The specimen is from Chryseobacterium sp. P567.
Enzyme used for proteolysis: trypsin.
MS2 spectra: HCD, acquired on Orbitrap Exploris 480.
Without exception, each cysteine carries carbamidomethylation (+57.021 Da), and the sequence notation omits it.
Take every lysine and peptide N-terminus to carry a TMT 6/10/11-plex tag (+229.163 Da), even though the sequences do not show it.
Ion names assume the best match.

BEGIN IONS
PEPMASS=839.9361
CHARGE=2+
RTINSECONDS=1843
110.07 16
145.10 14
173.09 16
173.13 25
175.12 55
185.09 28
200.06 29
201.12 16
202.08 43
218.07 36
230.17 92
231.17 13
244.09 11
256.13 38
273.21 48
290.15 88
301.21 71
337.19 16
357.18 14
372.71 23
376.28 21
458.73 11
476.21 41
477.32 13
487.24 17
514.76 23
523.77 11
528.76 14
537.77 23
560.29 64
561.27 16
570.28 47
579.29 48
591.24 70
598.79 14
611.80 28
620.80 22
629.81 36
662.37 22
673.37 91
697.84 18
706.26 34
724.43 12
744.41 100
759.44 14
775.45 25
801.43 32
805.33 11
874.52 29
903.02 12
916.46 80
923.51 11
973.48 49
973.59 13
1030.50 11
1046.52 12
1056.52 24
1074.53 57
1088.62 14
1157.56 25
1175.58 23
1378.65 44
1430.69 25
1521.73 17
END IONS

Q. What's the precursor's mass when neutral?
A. 1677.858 Da, calculated as (m/z − 1.00728) × 2.

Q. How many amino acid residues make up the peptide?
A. 15 amino acid residues.

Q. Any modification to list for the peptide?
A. No, none to report.

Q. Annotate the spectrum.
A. 744.41 [b5+], 230.17 [intact tag], 673.37 [b4+], 916.46 [b7+], 560.29 [b3+], 1074.53 [b9+], 973.48 [b8+], 801.43 [b6+], 1157.56 [b10-H2O+], 1430.69 [b13-H2O+], 1056.52 [b9-H2O+], 1175.58 [b10+], 357.18 [int. DIAG], 231.17 [y2+], 244.09 [int. AGD]

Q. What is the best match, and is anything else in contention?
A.
1) TNDIAGDGTTTATVL | near certain, 99%

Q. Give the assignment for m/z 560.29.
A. m/z 560.29 = b3+; the first 3 residues (TND), charge 1+.

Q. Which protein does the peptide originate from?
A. Chaperonin GroEL (groL, A0AAD0YWA6, Chryseobacterium indologenes), residues 80 to 94; number of other genes with the same peptide: 2.

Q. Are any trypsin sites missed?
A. There are none.